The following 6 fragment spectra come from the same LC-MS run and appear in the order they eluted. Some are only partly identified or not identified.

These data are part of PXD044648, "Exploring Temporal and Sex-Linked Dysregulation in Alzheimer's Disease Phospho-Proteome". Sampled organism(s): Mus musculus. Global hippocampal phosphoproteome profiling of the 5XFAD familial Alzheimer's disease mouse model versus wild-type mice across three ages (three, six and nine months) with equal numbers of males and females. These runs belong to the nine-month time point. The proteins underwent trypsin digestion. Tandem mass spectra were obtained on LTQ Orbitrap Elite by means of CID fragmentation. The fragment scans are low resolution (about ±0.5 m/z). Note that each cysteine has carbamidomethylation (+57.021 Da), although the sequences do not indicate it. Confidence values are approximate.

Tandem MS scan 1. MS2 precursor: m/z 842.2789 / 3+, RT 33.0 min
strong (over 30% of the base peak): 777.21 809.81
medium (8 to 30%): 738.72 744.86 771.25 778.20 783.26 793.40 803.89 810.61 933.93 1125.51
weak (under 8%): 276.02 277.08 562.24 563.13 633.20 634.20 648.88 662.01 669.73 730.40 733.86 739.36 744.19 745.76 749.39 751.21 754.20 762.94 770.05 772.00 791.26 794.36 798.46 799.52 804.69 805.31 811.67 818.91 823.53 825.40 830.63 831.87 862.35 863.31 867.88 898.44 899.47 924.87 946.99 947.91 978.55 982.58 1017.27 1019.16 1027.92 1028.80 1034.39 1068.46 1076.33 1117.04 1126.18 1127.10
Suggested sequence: DCKEEENKS(+79.97)S(+79.97)S(+79.97)EGGDAGNDTR
Probability correct: 95%
Labelled peaks: 562.24 (y5), 633.20 (y6), 634.20 (y6 M+1), 771.25 (y20-H3PO4(3+)), 783.26 (b12-H3PO4(2+)), 791.26 (b6), 803.89 (y20(3+)), 805.31 (y8), 809.81 (precursor-H3PO4(3+)), 818.91 (y15-H3PO4(2+)), 862.35 (y9), 867.88 (y15(2+)), 946.99 (b15(2+)), 1125.51 (b19(2+) or y19(2+))

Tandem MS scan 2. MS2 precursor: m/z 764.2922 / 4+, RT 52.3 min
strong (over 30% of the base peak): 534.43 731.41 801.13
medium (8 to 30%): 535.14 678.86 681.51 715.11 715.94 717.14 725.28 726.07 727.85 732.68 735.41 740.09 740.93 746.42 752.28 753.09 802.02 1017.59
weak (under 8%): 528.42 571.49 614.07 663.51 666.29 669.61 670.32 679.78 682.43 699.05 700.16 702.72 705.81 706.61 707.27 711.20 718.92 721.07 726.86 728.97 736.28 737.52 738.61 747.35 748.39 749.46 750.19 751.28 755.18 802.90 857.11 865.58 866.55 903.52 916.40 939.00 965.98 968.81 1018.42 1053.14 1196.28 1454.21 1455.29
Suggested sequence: none found

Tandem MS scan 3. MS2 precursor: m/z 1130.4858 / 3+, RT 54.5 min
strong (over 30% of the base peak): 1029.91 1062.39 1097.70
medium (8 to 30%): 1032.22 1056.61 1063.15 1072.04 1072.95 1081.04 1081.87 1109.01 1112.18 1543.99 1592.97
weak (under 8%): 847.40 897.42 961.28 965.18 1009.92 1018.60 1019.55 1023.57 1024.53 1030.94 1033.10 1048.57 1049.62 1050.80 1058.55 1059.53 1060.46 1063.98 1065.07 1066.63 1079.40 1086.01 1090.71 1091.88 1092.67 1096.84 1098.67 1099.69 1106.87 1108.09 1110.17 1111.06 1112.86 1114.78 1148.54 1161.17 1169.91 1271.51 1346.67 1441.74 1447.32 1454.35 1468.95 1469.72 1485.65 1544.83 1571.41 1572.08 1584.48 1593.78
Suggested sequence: GM(+15.99)PPGLQGQSVS(+79.97)SGSSEIKSDDEGDENLQDTK picked at isotope +1
Probability correct: 20%
Close rivals: GM(+15.99)PPGLQGQSVSSGS(+79.97)SEIKSDDEGDENLQDTK picked at isotope +1 - 20%; GM(+15.99)PPGLQGQSVSSGSS(+79.97)EIKSDDEGDENLQDTK picked at isotope +1 - 15%; GM(+15.99)PPGLQGQSVSS(+79.97)GSSEIKSDDEGDENLQDTK picked at isotope +1 - 15%; other - 30%
Labelled peaks (top candidate): 847.40 (y7), 1029.91 (y29(3+)), 1062.39 (y30(3+)), 1072.04 (b22-H3PO4(2+)), 1097.70 (precursor-H3PO4(3+)), 1112.18 (y21-H3PO4(2+) or b22-H2O(2+)), 1148.54 (y10), 1346.67 (y25(2+)), 1543.99 (y30-H3PO4(2+) or y29(2+)), 1592.97 (y30(2+))

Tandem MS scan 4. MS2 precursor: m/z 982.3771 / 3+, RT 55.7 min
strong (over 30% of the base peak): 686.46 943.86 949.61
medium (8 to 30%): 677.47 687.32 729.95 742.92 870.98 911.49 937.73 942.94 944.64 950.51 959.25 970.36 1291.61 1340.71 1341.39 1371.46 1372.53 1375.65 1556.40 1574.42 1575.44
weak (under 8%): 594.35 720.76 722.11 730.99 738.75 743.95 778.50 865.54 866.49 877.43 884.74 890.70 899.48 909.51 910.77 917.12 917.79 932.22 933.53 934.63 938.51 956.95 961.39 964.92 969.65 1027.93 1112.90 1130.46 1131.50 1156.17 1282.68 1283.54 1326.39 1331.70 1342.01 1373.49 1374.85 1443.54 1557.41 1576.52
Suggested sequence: SRTLS(+79.97)QSS(+79.97)ES(+79.97)GTLPSGPPGHTM(+15.99)EVSC
Probability correct: 5%
Close rivals: SRTLS(+79.97)QS(+79.97)SES(+79.97)GTLPSGPPGHTM(+15.99)EVSC - 5%; S(+79.97)RTLSQSS(+79.97)ES(+79.97)GTLPSGPPGHTM(+15.99)EVSC - 5%; S(+79.97)RTLS(+79.97)QSSES(+79.97)GTLPSGPPGHTM(+15.99)EVSC - 5%; other - 80%
Labelled peaks (top candidate): 594.35 (y11(2+)), 677.47 (y13-H2O(2+)), 686.46 (y13(2+)), 738.75 (b13-H3PO4(2+)), 742.92 (y14(2+)), 870.98 (b15-H2O(2+)), 909.51 (b8-H3PO4), 949.61 (precursor-H3PO4(3+)), 970.36 (y18(2+)), 1130.46 (y10), 1340.71 (b24(2+)), 1371.46 (y13), 1372.53 (y13 M+1), 1443.54 (b12-H2O), 1574.42 (b13), 1575.44 (b13 M+1)

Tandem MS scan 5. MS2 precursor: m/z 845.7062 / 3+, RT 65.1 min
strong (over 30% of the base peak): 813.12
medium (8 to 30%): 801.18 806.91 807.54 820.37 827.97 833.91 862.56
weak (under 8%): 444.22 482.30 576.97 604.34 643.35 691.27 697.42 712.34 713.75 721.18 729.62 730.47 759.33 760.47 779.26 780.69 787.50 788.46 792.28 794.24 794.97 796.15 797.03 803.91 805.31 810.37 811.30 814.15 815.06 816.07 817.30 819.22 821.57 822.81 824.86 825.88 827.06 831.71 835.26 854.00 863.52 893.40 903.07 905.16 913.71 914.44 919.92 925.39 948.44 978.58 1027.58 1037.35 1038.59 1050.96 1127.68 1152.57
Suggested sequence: APISLS(+79.97)QDPSPPLN(+0.98)GSTTSCGPDR
Probability correct: 90%
Labelled peaks: 444.22 (y4), 604.34 (y5), 691.27 (y6), 730.47 (y14(2+)), 792.28 (y7), 813.12 (precursor-H3PO4(3+)), 1027.58 (y19(2+)), 1127.68 (y21(2+)), 1152.57 (y11)

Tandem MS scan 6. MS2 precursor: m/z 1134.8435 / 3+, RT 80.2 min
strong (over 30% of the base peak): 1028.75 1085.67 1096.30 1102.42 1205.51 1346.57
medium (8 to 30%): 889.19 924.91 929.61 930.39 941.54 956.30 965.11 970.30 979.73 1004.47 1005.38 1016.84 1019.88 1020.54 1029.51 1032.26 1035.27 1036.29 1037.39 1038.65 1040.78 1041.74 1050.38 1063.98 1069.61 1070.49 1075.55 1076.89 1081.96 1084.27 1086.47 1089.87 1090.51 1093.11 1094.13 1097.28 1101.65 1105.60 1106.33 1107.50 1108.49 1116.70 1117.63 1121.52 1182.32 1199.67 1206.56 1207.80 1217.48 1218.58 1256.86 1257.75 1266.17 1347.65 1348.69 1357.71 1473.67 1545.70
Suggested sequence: RDTSSNDIN(+0.98)GGVEPTPSTVS(+79.97)TPSPS(+79.97)ADLLGLR picked at isotope +1
Probability correct: 70%
Close rivals: RDTSSN(+0.98)DINGGVEPTPSTVS(+79.97)TPSPS(+79.97)ADLLGLR picked at isotope +1 - 5%; other - 25%
Labelled peaks (top candidate): 929.61 (y17(2+)), 965.11 (b19(2+)), 1004.47 (b9 or y9-NH3), 1028.75 (y19(2+)), 1093.11 (y20(2+)), 1107.50 (y11-H3PO4), 1108.49 (y10), 1199.67 (y23(2+)), 1205.51 (y11), 1206.56 (y11 M+1), 1217.48 (b12), 1218.58 (b12 M+1), 1346.57 (b13), 1347.65 (b13 M+1), 1473.67 (y13)